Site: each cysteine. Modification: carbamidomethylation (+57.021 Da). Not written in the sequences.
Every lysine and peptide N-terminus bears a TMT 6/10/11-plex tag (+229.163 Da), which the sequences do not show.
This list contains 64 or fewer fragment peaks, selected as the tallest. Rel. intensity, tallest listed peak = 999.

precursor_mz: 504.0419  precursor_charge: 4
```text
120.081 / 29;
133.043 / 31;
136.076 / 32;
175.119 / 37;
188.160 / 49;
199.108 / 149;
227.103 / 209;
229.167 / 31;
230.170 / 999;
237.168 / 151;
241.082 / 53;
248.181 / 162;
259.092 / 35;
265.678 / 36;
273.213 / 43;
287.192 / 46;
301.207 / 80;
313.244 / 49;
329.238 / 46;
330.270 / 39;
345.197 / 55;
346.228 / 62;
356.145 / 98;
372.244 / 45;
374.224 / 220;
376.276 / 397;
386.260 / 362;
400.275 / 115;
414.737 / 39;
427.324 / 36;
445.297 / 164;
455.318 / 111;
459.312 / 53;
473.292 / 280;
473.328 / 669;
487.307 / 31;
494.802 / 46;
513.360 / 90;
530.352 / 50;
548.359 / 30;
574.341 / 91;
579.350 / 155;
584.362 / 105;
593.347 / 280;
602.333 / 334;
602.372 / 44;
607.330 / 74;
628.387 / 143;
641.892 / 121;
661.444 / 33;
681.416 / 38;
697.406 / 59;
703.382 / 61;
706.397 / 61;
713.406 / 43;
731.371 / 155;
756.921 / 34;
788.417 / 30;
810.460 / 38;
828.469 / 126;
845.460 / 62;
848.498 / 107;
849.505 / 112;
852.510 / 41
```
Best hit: GSVEEPKPEEPK (prob. 0.99)
Calculated mass: 2012.1399 Da | Precursor error: -0.7 ppm | Bond coverage: 9 of 11 | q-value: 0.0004 | Protein match: A-kinase anchor protein 12 (AKAP12, Q02952) | Protein positions: 659-670 | Neutral mass: 2012.138 Da | Residues the ladder does not order: P6-K7, P8-E9
Ion assignments:
ion	m/z
int EP-CO	199.108
int EP	227.103
intact tag	230.170
y2^2	237.168
int EE-H2O	241.082
int EE	259.092
b1	287.192
a2	346.228
int EEP	356.145
b2	374.224
y1	376.276
y5^2	414.737
a3	445.297
y2-H2O	455.318
b3	473.292
y2	473.328
a4	574.341
y3-H2O	584.362
b7^2	593.347
b4	602.333
y3	602.372
y7^2	641.892
int EPKP	681.416
y8-H2O^2	697.406
a5	703.382
b9^2	706.397
y4-H2O	713.406
b5	731.371
y5-H2O	810.460
y5	828.469

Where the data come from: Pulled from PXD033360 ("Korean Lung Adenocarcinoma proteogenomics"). Sample species: Homo sapiens. Conditions of this sample: material: lung tissue; clinical group: never-smoker lung adenocarcinoma without EGFR or ALK alteration; extract: tryptic peptides, high-pH reversed-phase fraction, global proteome; fraction: 20. The protein sample was treated with trypsin for digestion. Measured on Q Exactive (HCD).